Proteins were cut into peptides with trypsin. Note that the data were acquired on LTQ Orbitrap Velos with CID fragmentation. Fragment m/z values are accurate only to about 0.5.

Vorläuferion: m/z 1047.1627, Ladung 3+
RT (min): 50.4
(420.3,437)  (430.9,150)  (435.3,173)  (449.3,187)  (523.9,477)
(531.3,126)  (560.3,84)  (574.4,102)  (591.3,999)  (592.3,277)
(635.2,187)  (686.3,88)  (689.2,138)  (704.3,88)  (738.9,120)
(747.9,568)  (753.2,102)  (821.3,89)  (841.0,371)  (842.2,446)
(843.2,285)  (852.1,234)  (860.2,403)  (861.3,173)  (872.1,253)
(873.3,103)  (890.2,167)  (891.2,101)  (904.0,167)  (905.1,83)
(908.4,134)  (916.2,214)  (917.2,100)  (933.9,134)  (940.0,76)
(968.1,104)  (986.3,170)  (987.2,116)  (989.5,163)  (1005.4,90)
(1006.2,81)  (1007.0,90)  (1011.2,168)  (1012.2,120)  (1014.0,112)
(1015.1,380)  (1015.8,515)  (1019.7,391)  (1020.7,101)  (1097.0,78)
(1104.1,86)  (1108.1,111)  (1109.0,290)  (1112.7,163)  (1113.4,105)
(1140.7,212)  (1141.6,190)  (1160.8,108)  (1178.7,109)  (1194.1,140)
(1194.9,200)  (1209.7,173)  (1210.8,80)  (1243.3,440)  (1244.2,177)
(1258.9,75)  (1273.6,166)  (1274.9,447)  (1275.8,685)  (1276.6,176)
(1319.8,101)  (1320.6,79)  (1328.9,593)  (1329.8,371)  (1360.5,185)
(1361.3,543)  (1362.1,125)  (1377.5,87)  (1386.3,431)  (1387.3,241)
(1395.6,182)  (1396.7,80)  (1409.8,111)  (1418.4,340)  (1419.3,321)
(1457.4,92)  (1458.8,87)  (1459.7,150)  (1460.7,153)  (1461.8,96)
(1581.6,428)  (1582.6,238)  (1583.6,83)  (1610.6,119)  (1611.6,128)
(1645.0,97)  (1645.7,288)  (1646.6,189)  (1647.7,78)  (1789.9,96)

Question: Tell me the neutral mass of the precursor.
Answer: 3138.466 Da = 3 × (m/z − 1.00728).

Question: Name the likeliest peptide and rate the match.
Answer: [iTRAQ8plex]-DGM[Oxidation]EYPFIGEGEPHVDGEPGDLRFR
Assignment confidence: 0.99

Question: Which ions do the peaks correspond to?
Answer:
y4: 591.3
y13++: 747.9
y9++: 523.9
b21++: 1274.9
b1: 420.3
y7: 860.2
y15++: 841.0
b12: 1645.7
y4 isotope: 592.3
b13++: 872.1
b5: 916.2
b18++: 1140.7
b12 isotope: 1646.6
a2: 449.3
y24++: 1360.5
y7 isotope: 861.3
b8: 1273.6
y8: 989.5
y20++: 1112.7
b10 isotope: 1460.7
y7++: 430.9
b10: 1459.7
y21++: 1194.1
y17++: 933.9
b23++: 1409.8
y4-NH3: 574.4
b4: 753.2
b5 isotope: 917.2
y22++: 1258.9

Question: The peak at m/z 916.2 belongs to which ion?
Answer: The ion b5 accounts for m/z 916.2: the first 5 residues (DGMEY), charge 1+.

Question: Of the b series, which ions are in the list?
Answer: b1, b4, b5, b8, b10, b12, b13, b18, b21 and b23.